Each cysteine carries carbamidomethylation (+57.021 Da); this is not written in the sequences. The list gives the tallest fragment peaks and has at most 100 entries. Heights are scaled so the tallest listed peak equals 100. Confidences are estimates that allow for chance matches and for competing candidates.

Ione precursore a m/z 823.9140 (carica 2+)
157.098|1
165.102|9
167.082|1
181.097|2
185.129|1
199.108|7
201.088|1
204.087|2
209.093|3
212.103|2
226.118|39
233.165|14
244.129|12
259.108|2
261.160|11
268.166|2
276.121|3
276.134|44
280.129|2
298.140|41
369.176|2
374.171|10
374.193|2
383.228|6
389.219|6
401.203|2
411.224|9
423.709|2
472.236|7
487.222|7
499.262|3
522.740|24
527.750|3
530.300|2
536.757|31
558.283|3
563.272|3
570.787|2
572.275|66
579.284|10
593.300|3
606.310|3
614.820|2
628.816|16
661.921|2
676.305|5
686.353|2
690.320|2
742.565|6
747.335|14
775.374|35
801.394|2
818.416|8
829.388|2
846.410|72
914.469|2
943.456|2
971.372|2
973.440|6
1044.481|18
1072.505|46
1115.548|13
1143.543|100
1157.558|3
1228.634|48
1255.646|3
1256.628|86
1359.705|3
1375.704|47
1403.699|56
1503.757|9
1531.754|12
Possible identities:
- VGGERFEAPEALFQP (secure)
PTMs: none | Elemental formula: C75H111N19O23 | Calculated monoisotopic mass: 1645.8100 Da | Matched intensity: 84% | Bond coverage: 10 of 14 | Protein match: Actin-related protein 2 (Actr2, P61161) | Taxon: Mus musculus | Observed mass: 1645.813 Da
Fragment assignments: {"b11": 1143.54, "b12": 1256.63, "b8": 846.41, "b11^2+": 572.28, "b13": 1403.70, "a12": 1228.63, "a13": 1375.70, "b10": 1072.51, "int FQ": 276.13, "int EAP": 298.14, "y2-18": 226.12, "b7": 775.37, "b10^2+": 536.76, "b12^2+": 628.82, "int LF-28": 233.17, "a11": 1115.55, "b14": 1531.75, "y2": 244.13, "int LF": 261.16, "y3-17": 374.17, "int PEAL": 411.22, "a14": 1503.76, "a8": 818.42, "b9^2+": 472.24, "int LFQ": 389.22, "b5": 499.26, "b11-18^2+": 563.27, "b10-18^2+": 527.75, "int APEA": 369.18, "b9": 943.46, "b8-17": 829.39, "y6-18": 686.35, "b8^2+": 423.71, "int EAP-18": 280.13, "int AL": 185.13, "int EA": 201.09, "b2": 157.10}

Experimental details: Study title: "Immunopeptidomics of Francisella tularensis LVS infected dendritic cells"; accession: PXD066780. No digest: the peptides were measured without adding a protease. For these measurements the instrument was Q Exactive.